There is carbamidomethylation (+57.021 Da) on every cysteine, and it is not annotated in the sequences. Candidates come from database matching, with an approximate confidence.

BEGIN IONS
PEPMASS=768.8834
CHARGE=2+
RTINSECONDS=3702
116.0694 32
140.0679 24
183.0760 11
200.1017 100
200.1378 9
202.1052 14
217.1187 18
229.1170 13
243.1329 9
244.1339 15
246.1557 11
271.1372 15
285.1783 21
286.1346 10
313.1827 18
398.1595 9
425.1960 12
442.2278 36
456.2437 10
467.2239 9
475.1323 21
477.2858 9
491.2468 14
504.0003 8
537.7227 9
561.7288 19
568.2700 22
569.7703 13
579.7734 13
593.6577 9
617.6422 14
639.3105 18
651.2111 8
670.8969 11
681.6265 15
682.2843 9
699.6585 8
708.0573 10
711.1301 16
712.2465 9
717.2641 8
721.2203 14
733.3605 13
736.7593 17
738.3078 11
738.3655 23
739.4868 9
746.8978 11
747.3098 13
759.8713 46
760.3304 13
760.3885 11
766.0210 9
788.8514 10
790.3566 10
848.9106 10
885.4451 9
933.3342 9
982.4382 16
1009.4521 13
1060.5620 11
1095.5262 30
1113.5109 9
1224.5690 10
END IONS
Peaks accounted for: {"467.2239": "y(3) +YER", "568.2700": "y(4) +T", "639.3105": "y(5) +A", "738.3655": "y(6) +V", "982.4382": "y(8) +DE", "1095.5262": "y(9) +L", "1224.5690": "y(10) +E", "733.3605": "y(12)++ +QL", "200.1017": "b(2) +AQ", "313.1827": "b(3) +L", "442.2278": "b(4) +E", "183.0760": "b(2)-NH3", "425.1960": "b(4)-NH3", "759.8713": "parent-H2O++"}
Assignment: AQLELDEVATYER (near certain)
Modified residues: none
Formula: C66H105N17O25
Monoisotopic mass: 1535.7468 Da
Error: +3.6 ppm
Matched intensity: 37%
Bonds covered: 9 of 12
Protein's organism: Haloferax mediterranei
Neutral mass: 1535.752 Da
Order not fixed by the main ion series: D6-E7, Y11-R13

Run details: The material is from Haloferax mediterranei ATCC 33500. Recorded for this sample: strain: R-4 (ATCC 33500); material: membrane fraction (detergent micelles); genotype: wild type; treatment: anaerobic with 50 mM nitrate (denitrifying); time: 6 days anaerobic incubation; medium: 20% salt water with 0.5% yeast extract; extract: Triton X-100 solubilised membrane proteins; method: reversed-phase peptide LC, positive ESI QTOF, Auto MS/MS. The digest was prepared with trypsin. Fragmentation type: CID.